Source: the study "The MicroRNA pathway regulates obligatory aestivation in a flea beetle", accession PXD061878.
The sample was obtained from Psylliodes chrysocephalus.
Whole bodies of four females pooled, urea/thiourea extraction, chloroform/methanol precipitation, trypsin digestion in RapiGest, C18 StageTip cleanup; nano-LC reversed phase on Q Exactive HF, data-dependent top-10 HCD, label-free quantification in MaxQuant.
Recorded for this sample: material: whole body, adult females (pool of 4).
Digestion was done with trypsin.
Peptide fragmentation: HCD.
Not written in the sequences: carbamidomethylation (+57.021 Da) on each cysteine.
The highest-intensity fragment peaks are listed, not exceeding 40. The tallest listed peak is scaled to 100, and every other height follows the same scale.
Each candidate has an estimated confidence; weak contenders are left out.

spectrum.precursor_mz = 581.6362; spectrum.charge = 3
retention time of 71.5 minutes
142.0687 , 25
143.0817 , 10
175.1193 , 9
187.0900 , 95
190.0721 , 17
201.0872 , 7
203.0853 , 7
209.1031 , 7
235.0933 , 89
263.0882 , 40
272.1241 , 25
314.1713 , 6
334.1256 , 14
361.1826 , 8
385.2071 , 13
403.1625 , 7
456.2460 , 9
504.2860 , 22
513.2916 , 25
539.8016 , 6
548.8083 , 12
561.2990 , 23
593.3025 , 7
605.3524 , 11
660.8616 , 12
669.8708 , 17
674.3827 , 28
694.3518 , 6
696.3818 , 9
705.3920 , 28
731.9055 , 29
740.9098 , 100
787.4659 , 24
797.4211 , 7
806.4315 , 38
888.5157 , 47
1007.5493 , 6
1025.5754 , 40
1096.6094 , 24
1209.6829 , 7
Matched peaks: 175.1193 y1, 361.1826 y3, 561.2990 y5, 674.3827 y6, 787.4659 y7, 888.5157 y8, 1025.5754 y9, 513.2916 y9++, 1096.6094 y10, 548.8083 y10++, 1209.6829 y11, 605.3524 y11++, 669.8708 y12++, 705.3920 y13++, 740.9098 y14++, 806.4315 y15++, 263.0882 b2, 334.1256 b3, 504.2860 y9-H2O++, 539.8016 y10-H2O++, 660.8616 y12-H2O++, 696.3818 y13-H2O++, 731.9055 y14-H2O++, 797.4211 y15-H2O++, 235.0933 a2, 143.0817 int AA, 201.0872 int AE, 203.0853 int MA, 209.1031 int AH, 272.1241 int AAE, 314.1713 int AEL, 385.2071 int AAEL, 403.1625 int MAAE
Ranking:
1. MMAAELAHTLLSLGER	secure, 99%
Theoretical neutral mass: 1741.8855 Da
Mass error: +0.7 ppm
Matched intensity: 82%
Protein match: Myosin light chain alkali (PSYICH_LOCUS12988, A0A9P0GK47)
Residues: 101-116
Protein's organism: Psylliodes chrysocephalus
Measured neutral mass: 1741.887 Da
Order not shown by the fragments: S12-L13, G14-E15